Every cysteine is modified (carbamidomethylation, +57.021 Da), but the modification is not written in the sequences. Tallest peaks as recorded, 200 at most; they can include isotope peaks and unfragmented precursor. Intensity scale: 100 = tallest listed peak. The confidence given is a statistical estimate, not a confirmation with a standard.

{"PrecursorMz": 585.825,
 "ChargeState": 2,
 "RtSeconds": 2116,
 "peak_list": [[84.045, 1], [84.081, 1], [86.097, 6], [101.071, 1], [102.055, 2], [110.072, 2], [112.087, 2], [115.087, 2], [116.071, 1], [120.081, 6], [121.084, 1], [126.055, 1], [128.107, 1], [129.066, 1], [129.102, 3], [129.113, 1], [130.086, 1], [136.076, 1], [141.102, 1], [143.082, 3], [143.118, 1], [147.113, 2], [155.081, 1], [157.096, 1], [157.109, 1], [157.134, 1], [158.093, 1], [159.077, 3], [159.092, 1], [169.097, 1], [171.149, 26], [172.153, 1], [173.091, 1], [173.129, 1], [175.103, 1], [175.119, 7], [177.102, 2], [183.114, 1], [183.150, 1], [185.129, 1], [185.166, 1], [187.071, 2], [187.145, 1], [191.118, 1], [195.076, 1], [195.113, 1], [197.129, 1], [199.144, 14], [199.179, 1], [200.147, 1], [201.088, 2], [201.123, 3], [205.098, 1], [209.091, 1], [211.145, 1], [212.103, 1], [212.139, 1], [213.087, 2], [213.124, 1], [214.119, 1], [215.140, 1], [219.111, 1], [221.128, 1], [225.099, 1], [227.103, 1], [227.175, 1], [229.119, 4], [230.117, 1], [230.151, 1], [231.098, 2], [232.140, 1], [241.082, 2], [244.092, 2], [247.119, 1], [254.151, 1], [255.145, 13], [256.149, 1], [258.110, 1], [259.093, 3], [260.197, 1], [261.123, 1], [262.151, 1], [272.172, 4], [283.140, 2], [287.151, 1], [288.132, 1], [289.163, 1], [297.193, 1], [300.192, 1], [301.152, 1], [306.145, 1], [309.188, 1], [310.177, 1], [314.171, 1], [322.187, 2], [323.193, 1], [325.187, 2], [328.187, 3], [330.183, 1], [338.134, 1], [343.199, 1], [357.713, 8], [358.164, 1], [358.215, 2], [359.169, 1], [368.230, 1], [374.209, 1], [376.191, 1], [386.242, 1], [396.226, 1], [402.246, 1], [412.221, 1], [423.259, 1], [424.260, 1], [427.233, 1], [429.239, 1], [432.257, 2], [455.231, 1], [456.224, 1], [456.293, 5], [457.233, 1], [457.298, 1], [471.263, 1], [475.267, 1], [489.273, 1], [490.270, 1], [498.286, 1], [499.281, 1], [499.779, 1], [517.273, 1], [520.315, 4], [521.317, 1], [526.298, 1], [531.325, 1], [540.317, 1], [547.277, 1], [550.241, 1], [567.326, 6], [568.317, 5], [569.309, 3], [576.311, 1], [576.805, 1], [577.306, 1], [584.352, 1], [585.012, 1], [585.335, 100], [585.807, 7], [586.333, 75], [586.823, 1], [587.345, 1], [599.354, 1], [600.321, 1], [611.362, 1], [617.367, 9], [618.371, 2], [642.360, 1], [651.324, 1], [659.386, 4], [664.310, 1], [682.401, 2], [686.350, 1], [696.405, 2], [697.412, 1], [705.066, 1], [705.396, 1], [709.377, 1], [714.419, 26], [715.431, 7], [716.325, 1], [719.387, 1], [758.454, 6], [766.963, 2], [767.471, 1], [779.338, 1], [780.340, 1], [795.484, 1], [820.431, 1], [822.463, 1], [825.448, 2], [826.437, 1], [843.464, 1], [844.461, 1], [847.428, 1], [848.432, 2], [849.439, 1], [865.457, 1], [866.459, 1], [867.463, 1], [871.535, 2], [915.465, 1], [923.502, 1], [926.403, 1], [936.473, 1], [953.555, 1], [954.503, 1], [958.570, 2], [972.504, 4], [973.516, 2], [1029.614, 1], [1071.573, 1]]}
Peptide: VVEEPPPYLK
Confidence: very high, 99%
Theoretical neutral mass: 1169.6332 Da
Matched intensity: 31%
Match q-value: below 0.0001
Protein: DNA-directed DNA polymerase (FRAAL0612, Q0RT17)
Species: Frankia alni
Order not shown by the fragments: none
Assignments: 84.045 Imm-E-H2O | 84.081 Imm-K-NH3 | 86.097 Imm-L/I | 102.055 Imm-E | 129.102 y1-H2O | 130.086 y1-NH3 | 136.076 Imm-Y | 147.113 y1 | 171.149 a2 | 172.153 a2 M+1 | 195.113 internal PP | 199.144 b2 | 200.147 b2 M+1 | 201.123 internal VE-CO | 209.091 internal EP-H2O | 227.103 internal EP | 229.119 internal VE | 231.098 internal EE-CO | 241.082 internal EE-H2O | 259.093 internal EE | 260.197 y2 | 261.123 internal PY | 300.192 a3 | 309.188 y5++ | 310.177 b3-H2O | 328.187 b3 | 357.713 y6++ | 358.164 internal VEE | 358.215 y6++ M+1 | 374.209 internal PYL | 423.259 y3 | 455.231 internal PPPY | 457.233 b4 | 471.263 internal PPYL | 520.315 y4 | 521.317 y4 M+1 | 568.317 internal PPPYL | 577.306 p-NH3++ | 617.367 y5 | 618.371 y5 M+1 | 714.419 y6 | 825.448 y7-H2O | 826.437 y7-NH3 | 843.464 y7 | 844.461 y7 M+1 | 954.503 y8-H2O | 972.504 y8 | 973.516 y8 M+1 | 1071.573 y9
Another precursor seems to contribute: AAASIVQVGVTR, charge 2, m/z 586.34; its peaks: 143.082 b2 | 175.119 y1 | 214.119 b3 | 301.152 b4 | 432.257 y4 | 531.325 y5 | 659.386 y6 | 758.454 y7 | 871.535 y8 | 958.570 y9

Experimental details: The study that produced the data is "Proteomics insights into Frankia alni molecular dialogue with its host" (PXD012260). Organism(s): Frankia alni ACN14a. The sample: strain: ACN14a. Proteolytic enzyme: trypsin. The spectra were recorded on Q Exactive.